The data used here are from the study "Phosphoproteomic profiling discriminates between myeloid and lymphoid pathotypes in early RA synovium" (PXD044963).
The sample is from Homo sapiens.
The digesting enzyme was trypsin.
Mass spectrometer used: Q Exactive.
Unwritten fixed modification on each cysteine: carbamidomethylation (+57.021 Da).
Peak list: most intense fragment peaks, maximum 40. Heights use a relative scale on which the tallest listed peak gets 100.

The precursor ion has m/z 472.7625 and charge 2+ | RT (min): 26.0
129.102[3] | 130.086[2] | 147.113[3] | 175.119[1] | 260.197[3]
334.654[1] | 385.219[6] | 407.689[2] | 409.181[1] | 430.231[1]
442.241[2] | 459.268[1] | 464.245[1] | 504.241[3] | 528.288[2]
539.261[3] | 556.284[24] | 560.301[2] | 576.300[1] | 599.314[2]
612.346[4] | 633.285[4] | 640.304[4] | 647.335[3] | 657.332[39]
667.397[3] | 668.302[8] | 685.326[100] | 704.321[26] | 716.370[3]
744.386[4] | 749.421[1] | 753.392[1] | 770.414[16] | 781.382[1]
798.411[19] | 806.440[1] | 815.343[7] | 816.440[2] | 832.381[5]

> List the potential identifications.
RLDGNEIK [near certain]

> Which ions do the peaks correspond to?
y1-H2O: 129.102
y1-NH3: 130.086
y1: 147.113
y2: 260.197
b6-NH3²⁺: 334.654
b3: 385.219
b4: 442.241
parent-NH3²⁺: 464.245
a5: 528.288
b5-NH3: 539.261
b5: 556.284
y5: 560.301
a6: 657.332
b6-NH3: 668.302
b6: 685.326
a7: 770.414
b7-NH3: 781.382
b7: 798.411

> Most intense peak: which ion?
The annotation at m/z 685.326 is b6, which stands for the first 6 residues (RLDGNE), charge 1+.